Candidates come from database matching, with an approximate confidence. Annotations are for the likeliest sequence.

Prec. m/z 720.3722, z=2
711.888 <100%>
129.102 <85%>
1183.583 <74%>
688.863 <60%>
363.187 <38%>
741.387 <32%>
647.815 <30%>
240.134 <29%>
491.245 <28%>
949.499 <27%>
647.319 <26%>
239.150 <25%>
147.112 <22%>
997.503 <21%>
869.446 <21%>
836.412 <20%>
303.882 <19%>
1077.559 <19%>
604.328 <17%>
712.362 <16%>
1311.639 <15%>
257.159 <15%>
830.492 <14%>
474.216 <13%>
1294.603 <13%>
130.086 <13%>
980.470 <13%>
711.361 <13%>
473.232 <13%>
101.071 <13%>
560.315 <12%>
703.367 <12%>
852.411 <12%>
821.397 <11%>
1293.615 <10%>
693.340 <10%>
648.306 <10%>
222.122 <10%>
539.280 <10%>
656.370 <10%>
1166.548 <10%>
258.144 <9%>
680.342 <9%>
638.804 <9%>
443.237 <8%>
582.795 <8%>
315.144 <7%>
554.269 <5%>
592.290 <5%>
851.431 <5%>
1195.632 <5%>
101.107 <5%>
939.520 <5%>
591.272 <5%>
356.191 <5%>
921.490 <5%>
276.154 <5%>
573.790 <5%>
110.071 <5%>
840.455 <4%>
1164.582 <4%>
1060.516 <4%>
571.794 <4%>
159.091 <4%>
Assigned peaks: 147.112 y1 +K, 276.154 y2 +E, 363.187 y3 +S, 491.245 y4 +Q, 604.328 y5 +I, 741.387 y6 +H, 869.446 y7 +Q, 997.503 y8 +Q, 1183.583 y9 +W, 592.290 y9(2+), 1311.639 y10 +Q, 257.159 b2 +KQ, 443.237 b3 +W, 836.412 b6 +QQH, 949.499 b7 +I, 1077.559 b8 +Q, 539.280 b8(2+), 1164.582 b9 +S, 582.795 b9(2+), 1293.615 b10 +E, 647.319 b10(2+), 129.102 y1-18, 130.086 y1-17, 258.144 y2-18, 473.232 y4-18, 474.216 y4-17, 851.431 y7-18, 852.411 y7-17, 980.470 y8-17, 1166.548 y9-17, 1294.603 y10-17, 647.815 y10-17(2+), 239.150 b2-18, 240.134 b2-17, 554.269 b4-17, 1060.516 b8-17, 573.790 b9-18(2+), 638.804 b10-17(2+), 101.107 a1, 711.361 precursor-18(2+), 315.144 internal-QW, 101.071 imm. Q, 110.071 imm. H, 159.091 imm. W
Possible identities:
  KQWQQHIQSEK (99%)
Cleavages seen: 10 of 10; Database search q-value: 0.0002; Measured neutral mass: 1438.730 Da

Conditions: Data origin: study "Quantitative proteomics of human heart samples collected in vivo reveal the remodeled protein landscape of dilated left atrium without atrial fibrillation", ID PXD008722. Sample species: Homo sapiens. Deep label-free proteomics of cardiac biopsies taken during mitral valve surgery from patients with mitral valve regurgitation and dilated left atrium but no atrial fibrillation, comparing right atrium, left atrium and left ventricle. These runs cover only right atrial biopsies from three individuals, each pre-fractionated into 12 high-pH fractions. Sample details: material: right atrium biopsy; clinical group: mitral valve regurgitation; fraction: 3. Proteins were digested with trypsin. Run on Q Exactive, fragmented with HCD.